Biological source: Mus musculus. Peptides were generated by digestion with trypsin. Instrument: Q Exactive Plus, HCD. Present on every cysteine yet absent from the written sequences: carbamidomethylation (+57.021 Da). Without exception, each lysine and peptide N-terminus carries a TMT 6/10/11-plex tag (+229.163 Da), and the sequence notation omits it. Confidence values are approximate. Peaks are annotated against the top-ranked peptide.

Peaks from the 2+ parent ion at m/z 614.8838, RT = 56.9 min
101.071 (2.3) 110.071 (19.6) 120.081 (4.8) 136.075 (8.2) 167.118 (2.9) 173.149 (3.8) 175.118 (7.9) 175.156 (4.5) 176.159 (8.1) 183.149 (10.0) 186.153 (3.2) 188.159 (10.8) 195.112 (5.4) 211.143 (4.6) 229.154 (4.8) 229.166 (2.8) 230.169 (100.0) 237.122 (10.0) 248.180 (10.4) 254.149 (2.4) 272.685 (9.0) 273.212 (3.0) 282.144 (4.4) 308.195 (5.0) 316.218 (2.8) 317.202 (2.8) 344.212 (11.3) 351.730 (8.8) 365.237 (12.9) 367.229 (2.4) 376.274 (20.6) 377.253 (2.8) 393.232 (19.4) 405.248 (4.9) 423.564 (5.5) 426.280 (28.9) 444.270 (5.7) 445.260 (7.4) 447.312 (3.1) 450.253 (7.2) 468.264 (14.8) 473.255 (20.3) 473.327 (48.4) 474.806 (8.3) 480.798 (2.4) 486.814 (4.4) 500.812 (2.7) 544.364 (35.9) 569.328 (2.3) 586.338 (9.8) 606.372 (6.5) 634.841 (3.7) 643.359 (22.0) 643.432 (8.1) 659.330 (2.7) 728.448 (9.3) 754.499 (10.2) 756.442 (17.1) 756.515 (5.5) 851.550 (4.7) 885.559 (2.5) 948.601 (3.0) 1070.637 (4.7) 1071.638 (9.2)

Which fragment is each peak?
[(376.274, "y1 +K"), (473.327, "y2 +P"), (643.432, "y4 +GL"), (756.515, "y5 +L"), (885.559, "y6 +E"), (344.212, "b1 +N"), (473.255, "b2 +E"), (586.338, "b3 +L"), (643.359, "b4 +G"), (756.442, "b5 +L"), (316.218, "a1"), (445.260, "a2"), (728.448, "a5"), (606.372, "prec-NH3++"), (230.169, "whole tag")]

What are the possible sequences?
NELGLPK (prob. 0.98)

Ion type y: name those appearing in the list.
y1, y2, y4, y5 and y6.

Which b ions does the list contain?
b1, b2, b3, b4 and b5.